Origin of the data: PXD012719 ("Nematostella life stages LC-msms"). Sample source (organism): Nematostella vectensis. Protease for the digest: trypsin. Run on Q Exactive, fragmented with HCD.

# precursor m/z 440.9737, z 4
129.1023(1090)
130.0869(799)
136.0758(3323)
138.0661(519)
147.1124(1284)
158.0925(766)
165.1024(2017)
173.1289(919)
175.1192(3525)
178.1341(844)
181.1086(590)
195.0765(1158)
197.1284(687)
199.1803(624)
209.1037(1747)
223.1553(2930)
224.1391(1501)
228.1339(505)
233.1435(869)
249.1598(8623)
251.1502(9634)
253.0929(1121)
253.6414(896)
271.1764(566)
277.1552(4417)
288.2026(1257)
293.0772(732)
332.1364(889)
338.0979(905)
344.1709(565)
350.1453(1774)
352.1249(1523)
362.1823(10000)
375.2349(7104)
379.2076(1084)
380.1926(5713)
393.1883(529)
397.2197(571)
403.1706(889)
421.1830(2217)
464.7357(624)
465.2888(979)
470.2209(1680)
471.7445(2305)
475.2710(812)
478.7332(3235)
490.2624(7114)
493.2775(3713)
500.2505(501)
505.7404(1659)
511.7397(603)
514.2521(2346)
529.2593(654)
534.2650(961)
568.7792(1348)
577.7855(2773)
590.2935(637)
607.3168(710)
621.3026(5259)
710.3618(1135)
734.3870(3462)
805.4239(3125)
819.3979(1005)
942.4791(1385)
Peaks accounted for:
ion	m/z
y1 +R	175.1192
y2 +L	288.2026
y3 +S	375.2349
y4 +D	490.2624
y5 +M	621.3026
y6 +I	734.3870
y7 +A	805.4239
y8 +H	942.4791
y8 2+	471.7445
y9 2+ +D	529.2593
y10 2+ +P	577.7855
b2 +HL	251.1502
b3 +E	380.1926
b4 +I	493.2775
b5 +N	607.3168
b7 +PD	819.3979
b8 2+ +H	478.7332
b9 2+ +A	514.2521
y1-NH3	158.0925
y2-NH3	271.1764
y10-H2O 2+	568.7792
b3-H2O	362.1823
b4-H2O	475.2710
b5-NH3	590.2935
b8-NH3 2+	470.2209
b9-NH3 2+	505.7404
a2	223.1553
int(HA-CO)	181.1086
int(HA)	209.1037
int(IN)	228.1339
int(DH)	253.0929
int(PDH)	350.1453
int(PDHA)	421.1830
int(PDHAI)	534.2650
Sequence: HLEINPDHAIMDSLR (prob. 99%)
Calculated mass: 1759.8676 Da
Bond coverage: 13 of 14
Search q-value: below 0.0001
Species: Nematostella vectensis
Measured neutral mass: 1759.866 Da
Order taken from the database: H1-L2